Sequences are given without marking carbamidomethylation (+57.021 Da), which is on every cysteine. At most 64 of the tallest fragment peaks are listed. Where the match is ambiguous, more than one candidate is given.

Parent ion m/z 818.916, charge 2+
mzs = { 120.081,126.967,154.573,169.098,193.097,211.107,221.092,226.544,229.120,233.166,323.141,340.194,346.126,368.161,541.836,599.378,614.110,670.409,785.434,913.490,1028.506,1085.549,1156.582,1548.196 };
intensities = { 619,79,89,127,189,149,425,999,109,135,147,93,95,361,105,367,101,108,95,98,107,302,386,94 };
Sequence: GYFIAGDGADAPELIK
Conf.: very strong, 99%
Modifications: none
Calculated mass: 1635.8144 Da
Explained intensity: 59%
Cleavages seen: 9 of 15
Observed mass: 1635.817 Da
Identified fragments:
y5 599.378
y6 670.409
y7 785.434
y9 913.490
y10 1028.506
y11 1085.549
y12 1156.582
b2 221.092
b3 368.161
a2 193.097
int AP 169.098
immonium F 120.081

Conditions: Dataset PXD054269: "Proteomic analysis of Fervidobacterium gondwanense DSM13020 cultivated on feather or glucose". Species: Fervidobacterium gondwanense DSM 13020. Sample details: strain: DSM 13020; genome: CP126501. Digestion: trypsin. The mass spectrometer was Orbitrap Exploris 480.